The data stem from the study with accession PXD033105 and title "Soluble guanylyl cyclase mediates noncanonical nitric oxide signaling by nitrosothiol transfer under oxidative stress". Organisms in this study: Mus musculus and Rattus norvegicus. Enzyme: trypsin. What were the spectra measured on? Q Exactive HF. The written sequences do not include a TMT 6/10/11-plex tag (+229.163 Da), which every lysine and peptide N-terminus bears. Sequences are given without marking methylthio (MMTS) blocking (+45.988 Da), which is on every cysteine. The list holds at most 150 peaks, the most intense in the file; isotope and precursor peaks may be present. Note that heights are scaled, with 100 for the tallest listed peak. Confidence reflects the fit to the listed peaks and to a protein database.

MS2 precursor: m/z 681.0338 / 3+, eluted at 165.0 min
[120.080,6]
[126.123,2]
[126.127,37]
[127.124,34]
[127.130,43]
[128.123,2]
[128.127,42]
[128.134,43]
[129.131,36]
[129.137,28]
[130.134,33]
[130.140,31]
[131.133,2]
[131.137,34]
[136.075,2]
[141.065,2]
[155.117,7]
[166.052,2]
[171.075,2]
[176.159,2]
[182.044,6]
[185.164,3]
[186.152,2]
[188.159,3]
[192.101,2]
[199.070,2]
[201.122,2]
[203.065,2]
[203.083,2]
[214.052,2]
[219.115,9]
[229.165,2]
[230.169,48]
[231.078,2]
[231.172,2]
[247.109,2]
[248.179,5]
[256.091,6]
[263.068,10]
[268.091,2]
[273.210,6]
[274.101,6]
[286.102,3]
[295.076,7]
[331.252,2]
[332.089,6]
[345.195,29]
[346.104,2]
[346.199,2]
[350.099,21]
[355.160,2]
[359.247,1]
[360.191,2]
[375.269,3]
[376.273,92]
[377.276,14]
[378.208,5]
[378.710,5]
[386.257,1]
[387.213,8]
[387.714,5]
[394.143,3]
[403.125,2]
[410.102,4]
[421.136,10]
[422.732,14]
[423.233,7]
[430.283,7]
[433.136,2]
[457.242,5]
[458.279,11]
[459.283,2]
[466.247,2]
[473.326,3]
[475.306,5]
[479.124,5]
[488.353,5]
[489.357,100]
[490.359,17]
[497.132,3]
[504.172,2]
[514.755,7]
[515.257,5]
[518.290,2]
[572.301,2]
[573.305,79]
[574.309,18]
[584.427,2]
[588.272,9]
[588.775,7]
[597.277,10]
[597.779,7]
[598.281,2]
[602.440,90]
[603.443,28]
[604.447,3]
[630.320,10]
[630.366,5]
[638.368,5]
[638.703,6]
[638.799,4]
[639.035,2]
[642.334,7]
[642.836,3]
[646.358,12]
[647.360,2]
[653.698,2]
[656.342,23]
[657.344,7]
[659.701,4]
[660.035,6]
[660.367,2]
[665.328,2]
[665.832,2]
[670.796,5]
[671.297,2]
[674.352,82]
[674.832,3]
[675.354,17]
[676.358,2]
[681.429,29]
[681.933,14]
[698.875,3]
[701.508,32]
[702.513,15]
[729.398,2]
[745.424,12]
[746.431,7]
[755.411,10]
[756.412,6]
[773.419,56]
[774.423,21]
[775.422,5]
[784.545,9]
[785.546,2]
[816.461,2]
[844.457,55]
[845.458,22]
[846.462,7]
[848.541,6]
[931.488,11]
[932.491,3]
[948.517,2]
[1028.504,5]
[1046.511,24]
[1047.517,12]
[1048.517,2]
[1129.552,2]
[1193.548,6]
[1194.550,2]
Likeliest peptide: DLDTVASDM[Oxidation]M[Oxidation]VLLK
How sure: 0.99
Precursor mass error: -4.5 ppm | Explained intensity: 83% | Bond coverage: 13 of 13 | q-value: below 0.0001 | Order taken from the database: none
Fragment assignments:
126.123: reporter
126.127: reporter
127.124: reporter
127.130: reporter
128.123: reporter
128.127: reporter
128.134: reporter
129.131: reporter
129.137: reporter
130.134: reporter
130.140: reporter
131.133: reporter
131.137: reporter
201.122: TV internal
203.065: SD internal
219.115: M[Oxidation]V-28 internal
230.169: intact tag
231.172: intact tag iso1
247.109: M[Oxidation]V internal
256.091: ASD-18 internal
263.068: DM[Oxidation] internal
274.101: ASD internal
295.076: M[Oxidation]M[Oxidation] internal
332.089: SDM[Oxidation]-18 internal
345.195: b1
346.199: b1 iso1
350.099: SDM[Oxidation] internal
359.247: y1-17
360.191: M[Oxidation]VL internal
376.273: y1
377.276: y1 iso1
394.143: M[Oxidation]M[Oxidation]V internal
410.102: DM[Oxidation]M[Oxidation] internal
421.136: ASDM[Oxidation] internal
430.283: a2
458.279: b2
459.283: b2 iso1
489.357: y2
490.359: y2 iso1
497.132: SDM[Oxidation]M[Oxidation] internal
573.305: b3
574.309: b3 iso1
584.427: y3-18
602.440: y3
603.443: y3 iso1
604.447: y3 iso2
646.358: a4
647.360: a4 iso1
656.342: b4-18
657.344: b4-18 iso1
659.701: precursor-64^3+
660.035: precursor-64^3+ iso1
660.367: precursor-64^3+ iso2
674.352: b4
675.354: b4 iso1
676.358: b4 iso2
701.508: y4
702.513: y4 iso1
745.424: a5
746.431: a5 iso1
755.411: b5-18
756.412: b5-18 iso1
773.419: b5
774.423: b5 iso1
775.422: b5 iso2
784.545: y5-64
785.546: y5-64 iso1
816.461: a6
844.457: b6
845.458: b6 iso1
846.462: b6 iso2
848.541: y5
931.488: b7
932.491: b7 iso1
1028.504: b8-18
1046.511: b8
1047.517: b8 iso1
1048.517: b8 iso2
1129.552: b9-64
1193.548: b9
1194.550: b9 iso1